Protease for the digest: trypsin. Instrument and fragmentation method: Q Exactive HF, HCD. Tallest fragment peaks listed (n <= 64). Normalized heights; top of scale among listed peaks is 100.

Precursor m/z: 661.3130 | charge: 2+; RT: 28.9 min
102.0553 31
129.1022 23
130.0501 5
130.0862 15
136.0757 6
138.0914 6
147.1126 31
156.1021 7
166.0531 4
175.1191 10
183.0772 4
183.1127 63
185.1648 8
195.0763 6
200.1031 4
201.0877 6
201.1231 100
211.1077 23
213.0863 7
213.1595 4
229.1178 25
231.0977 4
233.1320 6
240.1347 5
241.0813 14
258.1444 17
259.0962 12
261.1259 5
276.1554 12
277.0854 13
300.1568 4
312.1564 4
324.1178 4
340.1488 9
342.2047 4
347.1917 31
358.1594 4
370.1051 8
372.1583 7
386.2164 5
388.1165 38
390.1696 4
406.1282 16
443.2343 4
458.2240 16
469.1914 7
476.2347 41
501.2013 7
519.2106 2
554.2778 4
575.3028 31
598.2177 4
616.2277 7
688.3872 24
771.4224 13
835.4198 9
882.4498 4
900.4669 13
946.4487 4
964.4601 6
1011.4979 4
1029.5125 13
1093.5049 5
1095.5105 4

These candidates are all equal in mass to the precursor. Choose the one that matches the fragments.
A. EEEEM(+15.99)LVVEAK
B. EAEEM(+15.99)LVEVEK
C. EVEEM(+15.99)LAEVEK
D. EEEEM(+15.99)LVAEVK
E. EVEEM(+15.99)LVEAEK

EVEEM(+15.99)LVEAEK (E).

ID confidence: 99%
Peak annotations: a1 102.06, y1-H2O 129.10, y1-NH3 130.09, y1 147.11, EA-H2O internal 183.08, LV-CO internal 185.16, EA internal 201.09, a2 201.12, b2-H2O 211.11, LV internal 213.16, b2 229.12, M(+15.99)L-CO internal 233.13, y2-H2O 258.14, M(+15.99)L internal 261.13, y2 276.16, EM(+15.99) internal 277.09, VEA internal 300.16, b3-H2O 340.15, LVE internal 342.20, y3 347.19, b3 358.16, EM(+15.99)L-H2O internal 372.16, EEM(+15.99)-H2O internal 388.12, EM(+15.99)L internal 390.17, EEM(+15.99) internal 406.13, y4-H2O 458.22, b4-H2O 469.19, y4 476.23, EEM(+15.99)L internal 519.21, y5 575.30, b5-H2O 616.23, y6 688.39, y7-CH4SO 771.42, y7 835.42, y8-CH4SO 900.47, y8-H2O 946.45, y8 964.46, y9-CH4SO 1029.51, y9 1093.50